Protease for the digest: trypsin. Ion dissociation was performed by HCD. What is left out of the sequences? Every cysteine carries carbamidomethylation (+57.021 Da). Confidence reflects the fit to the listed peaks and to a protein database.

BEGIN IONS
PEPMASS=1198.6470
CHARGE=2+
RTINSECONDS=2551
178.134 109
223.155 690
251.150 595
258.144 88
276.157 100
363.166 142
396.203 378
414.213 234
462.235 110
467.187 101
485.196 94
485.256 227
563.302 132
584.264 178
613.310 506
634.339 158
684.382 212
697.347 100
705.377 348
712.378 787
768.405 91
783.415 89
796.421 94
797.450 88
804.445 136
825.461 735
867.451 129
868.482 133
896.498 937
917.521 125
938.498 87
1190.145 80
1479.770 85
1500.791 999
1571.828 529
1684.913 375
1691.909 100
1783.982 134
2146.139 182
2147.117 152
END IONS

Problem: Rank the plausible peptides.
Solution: HIYAQVIAPNGSEVLVAASTVEK
Confidence: near certain, 99%

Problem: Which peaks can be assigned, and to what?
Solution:
y15+ 1500.791
b8+ 896.498
b6+ 712.378
b7+ 825.461
a2+ 223.155
b2+ 251.150
y16+ 1571.828
b5+ 613.310
b3-H2O+ 396.203
y17+ 1684.913
y7+ 705.377
b3+ 414.213
a6+ 684.382
y21+ 2146.139
int. PNGSEV 584.264
y6+ 634.339
int. YAQ 363.166
y8+ 804.445
y18+ 1783.982
y5+ 563.302
y9+ 917.521
int. YAQV 462.235
y2+ 276.157
b16+ 1691.909
int. PNGSE 485.196
y2-H2O+ 258.144
b14+ 1479.770

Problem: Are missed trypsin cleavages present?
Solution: No.

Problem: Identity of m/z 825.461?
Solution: The ion b7+ gives the peak at m/z 825.461; it corresponds to the first 7 residues (HIYAQVI), charge 1+.

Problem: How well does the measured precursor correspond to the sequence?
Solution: Error +2.0 ppm vs. calculated m/z 1198.6446.

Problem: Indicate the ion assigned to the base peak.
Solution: You are looking at y15+ at m/z 1500.791, which corresponds to the last 15 residues (PNGSEVLVAASTVEK), charge 1+.